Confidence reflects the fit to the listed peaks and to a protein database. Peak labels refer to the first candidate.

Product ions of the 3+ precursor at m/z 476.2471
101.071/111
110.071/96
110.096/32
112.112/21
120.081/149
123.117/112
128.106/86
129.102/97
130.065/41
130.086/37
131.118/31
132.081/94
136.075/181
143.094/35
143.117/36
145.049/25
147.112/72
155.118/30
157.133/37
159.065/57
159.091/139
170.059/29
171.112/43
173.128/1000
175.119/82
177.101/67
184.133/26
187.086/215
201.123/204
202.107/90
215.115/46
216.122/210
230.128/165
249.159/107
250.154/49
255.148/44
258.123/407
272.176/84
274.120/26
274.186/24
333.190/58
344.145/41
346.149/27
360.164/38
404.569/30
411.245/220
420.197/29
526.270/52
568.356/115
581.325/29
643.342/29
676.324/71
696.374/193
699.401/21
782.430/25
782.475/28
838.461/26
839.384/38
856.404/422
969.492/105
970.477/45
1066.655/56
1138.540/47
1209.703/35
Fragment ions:
  110.071 H immonium
  143.117 internal VA-CO
  159.091 W immonium
  171.112 internal VA
  173.128 a2
  175.119 y1
  201.123 b2
  230.128 internal AW-CO
  258.123 internal AW
  274.120 internal IC[Carbamidomethyl]
  274.186 y2
  411.245 y3
  420.197 y7-NH3^2
  526.270 y4
  696.374 y6
  839.384 y7-NH3
  856.404 y7
  969.492 y8
  1138.540 y9-NH3
Match: TVAWIC[Carbamidomethyl]GLDHVR (very high)
Theoretical neutral mass: 1425.7187 Da | Matched intensity: 54% | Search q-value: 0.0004 | Observed mass: 1425.719 Da

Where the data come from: Protein digestion was performed with trypsin. The mass spectrometer was Q Exactive. These are deconvoluted peaks, so an ion of higher charge, the precursor included, can appear at its 1+ m/z.